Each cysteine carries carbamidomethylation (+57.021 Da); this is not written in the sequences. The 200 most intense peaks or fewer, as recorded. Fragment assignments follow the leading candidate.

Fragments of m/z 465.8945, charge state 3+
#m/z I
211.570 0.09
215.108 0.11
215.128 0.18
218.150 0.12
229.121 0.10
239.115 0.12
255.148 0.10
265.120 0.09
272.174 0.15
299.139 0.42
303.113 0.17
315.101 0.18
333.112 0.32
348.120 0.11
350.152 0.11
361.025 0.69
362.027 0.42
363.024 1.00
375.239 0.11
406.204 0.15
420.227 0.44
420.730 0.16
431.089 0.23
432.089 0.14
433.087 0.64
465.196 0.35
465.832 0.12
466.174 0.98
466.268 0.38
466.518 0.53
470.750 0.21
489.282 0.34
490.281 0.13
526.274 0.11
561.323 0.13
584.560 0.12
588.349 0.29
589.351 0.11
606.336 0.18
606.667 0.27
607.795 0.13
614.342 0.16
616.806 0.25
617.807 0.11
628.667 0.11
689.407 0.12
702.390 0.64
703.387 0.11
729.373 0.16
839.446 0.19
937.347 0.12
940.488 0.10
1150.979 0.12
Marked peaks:
y3 +K(lac)NR: 489.282
y4 +V: 588.349
y5 +N: 702.390
y6 +H: 839.446
y6++: 420.227
y7 +T: 940.488
y7++: 470.750
y9++ +YE: 616.806
y8-H2O++: 526.274
y9-H2O++: 607.795
a2: 299.139
y6++ 13C: 420.730
y3 13C: 490.281
y4 13C: 589.351
Best match: YYETHNVK(lac)NR
How sure: 85%
Elemental formula: C61H90N18O20 | Calculated mass: 1394.6579 Da | Error: +2.7 ppm | Share of listed intensity explained: 27% | Cleavages seen: 6 of 9 | Species: Homo sapiens

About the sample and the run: The sample was taken from Homo sapiens. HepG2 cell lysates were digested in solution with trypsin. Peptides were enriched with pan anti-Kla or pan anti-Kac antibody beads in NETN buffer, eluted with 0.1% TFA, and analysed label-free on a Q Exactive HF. Sample details: strain: HepG2; material: cells; health: hepatoblastoma; genotype: wild type; extract: lysine lactylation peptide enrichment (pan anti-Kla). Protein digestion was performed with trypsin. Mass spectrometer Q Exactive HF, fragmentation HCD.